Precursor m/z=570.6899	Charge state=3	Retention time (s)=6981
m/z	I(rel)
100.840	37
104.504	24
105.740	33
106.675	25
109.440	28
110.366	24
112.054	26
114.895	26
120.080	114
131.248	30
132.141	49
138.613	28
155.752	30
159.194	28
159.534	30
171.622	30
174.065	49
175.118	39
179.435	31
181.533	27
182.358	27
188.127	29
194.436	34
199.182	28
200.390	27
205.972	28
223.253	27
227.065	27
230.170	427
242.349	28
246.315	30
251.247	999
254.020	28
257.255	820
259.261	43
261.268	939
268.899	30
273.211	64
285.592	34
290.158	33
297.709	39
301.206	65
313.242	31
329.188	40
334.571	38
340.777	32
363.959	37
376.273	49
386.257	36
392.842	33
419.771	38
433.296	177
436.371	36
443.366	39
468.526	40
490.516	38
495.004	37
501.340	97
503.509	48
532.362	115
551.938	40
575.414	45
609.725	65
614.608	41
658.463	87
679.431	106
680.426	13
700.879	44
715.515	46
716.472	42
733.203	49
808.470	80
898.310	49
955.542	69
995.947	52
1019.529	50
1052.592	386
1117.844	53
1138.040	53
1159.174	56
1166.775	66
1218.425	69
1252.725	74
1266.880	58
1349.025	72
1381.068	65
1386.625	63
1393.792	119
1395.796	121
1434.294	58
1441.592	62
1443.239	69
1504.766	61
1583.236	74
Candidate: [+229.1629]-AK[+229.1629]PFEFVGK[+229.1629]
Probability correct: 0.99
Formula: C74[13C]12H135N14[15N]3O18 | Monoisotopic mass: 1709.0485 Da | Precursor error: -0.3 ppm | Bonds covered: 8 of 8 | Measured neutral mass: 1709.048 Da | Residues whose order the peaks leave open: none
Marked peaks:
y1	376.273
y2	433.296
y3	532.362
y4	679.431
y5	808.470
y6	955.542
y7	1052.592
b1	301.206
b2	658.463
a1	273.211
imm F	120.080
tag ion	230.170

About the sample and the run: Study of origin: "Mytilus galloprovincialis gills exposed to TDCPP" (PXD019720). Taxon: Mytilus galloprovincialis. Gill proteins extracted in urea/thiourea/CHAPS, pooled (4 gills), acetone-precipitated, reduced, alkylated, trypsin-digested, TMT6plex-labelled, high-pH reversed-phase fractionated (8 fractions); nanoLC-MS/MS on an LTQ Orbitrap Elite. Experimental condition: run type: fraction series; material: gills; mixed conditions: control, solvent control (acetone) and TDCPP 10 µg/L at 7 and 28 days; extract: high pH reversed-phase peptide fraction; fraction: fraction 7. Protein digestion was performed with trypsin. Instrument | LTQ Orbitrap Elite.